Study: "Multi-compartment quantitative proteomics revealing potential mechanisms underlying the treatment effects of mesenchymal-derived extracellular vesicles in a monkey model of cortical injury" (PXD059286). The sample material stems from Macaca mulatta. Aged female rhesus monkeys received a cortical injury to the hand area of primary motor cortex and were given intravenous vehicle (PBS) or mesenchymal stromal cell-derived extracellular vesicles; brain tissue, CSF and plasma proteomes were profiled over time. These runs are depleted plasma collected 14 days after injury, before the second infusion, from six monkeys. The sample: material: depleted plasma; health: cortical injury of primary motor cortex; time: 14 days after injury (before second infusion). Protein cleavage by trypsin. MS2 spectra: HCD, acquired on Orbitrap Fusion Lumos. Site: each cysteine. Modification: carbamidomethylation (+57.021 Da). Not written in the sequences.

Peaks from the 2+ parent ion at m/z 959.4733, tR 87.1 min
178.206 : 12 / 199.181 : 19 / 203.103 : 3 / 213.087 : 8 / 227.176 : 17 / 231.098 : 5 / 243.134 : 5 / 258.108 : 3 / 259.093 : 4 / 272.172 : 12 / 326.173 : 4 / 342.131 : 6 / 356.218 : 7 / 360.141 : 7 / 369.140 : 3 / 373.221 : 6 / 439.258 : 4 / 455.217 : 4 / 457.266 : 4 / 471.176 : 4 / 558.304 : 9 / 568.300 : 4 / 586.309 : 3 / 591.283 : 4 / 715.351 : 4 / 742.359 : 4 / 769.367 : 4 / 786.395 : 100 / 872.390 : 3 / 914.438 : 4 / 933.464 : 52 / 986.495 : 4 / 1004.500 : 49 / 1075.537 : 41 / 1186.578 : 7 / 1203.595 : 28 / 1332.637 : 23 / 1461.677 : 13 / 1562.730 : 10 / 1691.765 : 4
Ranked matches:
- LLETEEQAAFPMGGATPR, high
Calculated monoisotopic mass: 1916.9302 Da
Intensity explained: 91%
Measured neutral mass: 1916.932 Da
Order not fixed by the main ion series: P11-M12, G13-A15, P17-R18
Annotated peaks:
786.395,y8
933.464,y9
1004.500,y10
1075.537,y11
1203.595,y12
1332.637,y13
199.181,a2
227.176,b2
1461.677,y14
272.172,y2
1562.730,y15
558.304,y6
213.087,internal ET-H2O
360.141,internal ETE
1186.578,y12-NH3
356.218,b3
342.131,internal ETE-H2O
373.221,y3
231.098,internal ET
243.134,internal LE
457.266,b4
715.351,b6
1691.765,y16
439.258,b4-H2O
568.300,b5-H2O
769.367,y8-NH3
986.495,y10-H2O
259.093,internal EE
203.103,internal ET-CO
586.309,b5
258.108,internal EQ